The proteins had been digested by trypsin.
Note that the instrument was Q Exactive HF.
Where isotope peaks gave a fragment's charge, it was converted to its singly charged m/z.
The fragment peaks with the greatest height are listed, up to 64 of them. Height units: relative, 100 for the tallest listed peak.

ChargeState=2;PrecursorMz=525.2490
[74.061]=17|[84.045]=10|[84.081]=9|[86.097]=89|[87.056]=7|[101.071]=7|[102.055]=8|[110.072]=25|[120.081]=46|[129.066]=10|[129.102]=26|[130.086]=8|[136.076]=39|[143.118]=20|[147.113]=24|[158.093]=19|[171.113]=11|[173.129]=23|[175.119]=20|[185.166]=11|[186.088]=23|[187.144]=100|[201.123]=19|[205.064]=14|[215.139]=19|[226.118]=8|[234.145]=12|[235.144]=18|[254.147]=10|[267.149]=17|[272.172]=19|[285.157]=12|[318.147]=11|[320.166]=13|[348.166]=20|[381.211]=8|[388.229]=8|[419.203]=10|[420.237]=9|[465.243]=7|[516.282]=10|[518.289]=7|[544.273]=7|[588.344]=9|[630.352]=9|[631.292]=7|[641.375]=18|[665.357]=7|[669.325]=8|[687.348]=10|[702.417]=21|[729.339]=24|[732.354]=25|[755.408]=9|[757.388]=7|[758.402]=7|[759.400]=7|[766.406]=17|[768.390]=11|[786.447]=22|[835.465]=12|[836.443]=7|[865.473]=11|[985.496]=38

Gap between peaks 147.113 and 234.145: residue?
The gap equals 87.032 and corresponds to serine (S), which has a residue mass of 87.032.

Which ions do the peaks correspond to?
74.061: immonium T; 84.081: immonium K-NH3; 86.097: immonium L/I; 120.081: immonium F; 129.102: y1-H2O+; 130.086: y1-NH3+; 136.076: immonium Y; 147.113: y1+; 205.064: b2+; 234.145: y2+; 254.147: b3-CH4SO+; 318.147: b3+; 381.211: y3+; 544.273: y4+; 732.354: y6+

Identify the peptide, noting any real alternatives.
1. M[Oxidation]GLTSYFSK (good)

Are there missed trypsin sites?
Count: 0.